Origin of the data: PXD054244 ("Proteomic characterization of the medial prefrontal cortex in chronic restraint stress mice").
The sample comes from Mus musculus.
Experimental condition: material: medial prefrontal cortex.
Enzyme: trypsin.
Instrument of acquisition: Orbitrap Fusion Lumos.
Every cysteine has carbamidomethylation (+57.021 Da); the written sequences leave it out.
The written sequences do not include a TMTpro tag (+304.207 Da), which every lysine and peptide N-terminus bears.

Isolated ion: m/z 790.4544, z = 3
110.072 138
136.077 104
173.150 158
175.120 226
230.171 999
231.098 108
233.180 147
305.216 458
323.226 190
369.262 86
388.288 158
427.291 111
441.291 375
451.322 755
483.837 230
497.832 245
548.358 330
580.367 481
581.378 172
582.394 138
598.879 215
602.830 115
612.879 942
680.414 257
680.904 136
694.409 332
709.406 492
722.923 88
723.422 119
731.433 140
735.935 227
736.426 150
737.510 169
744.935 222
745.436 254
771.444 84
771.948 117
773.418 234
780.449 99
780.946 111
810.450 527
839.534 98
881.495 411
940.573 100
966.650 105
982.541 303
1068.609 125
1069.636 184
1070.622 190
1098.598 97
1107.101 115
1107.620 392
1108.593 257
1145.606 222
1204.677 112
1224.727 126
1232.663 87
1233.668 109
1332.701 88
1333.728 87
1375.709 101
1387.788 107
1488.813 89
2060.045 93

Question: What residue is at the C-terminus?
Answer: The residue is lysine (K).

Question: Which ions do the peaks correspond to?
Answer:
y1	451.32
y2	580.37
y3	709.41
y4	810.45
y5	881.50
y6	982.54
y7	1145.61
y9	1375.71
b1	737.51
b1++	369.26
b3++	441.29
b4++	497.83
b5++	548.36
b6++	612.88
b7++	694.41
b8++	744.94
b9++	780.45
b8-H2O++	735.94
b8-NH3++	736.43
b9-H2O++	771.44
b9-NH3++	771.95
int(TE)	231.10
Y immonium	136.08
tag ion	305.22
b8++ isotope	745.44
b9++ isotope	780.95

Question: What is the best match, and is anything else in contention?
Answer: KGSITEYTATEEK [firm, 99%]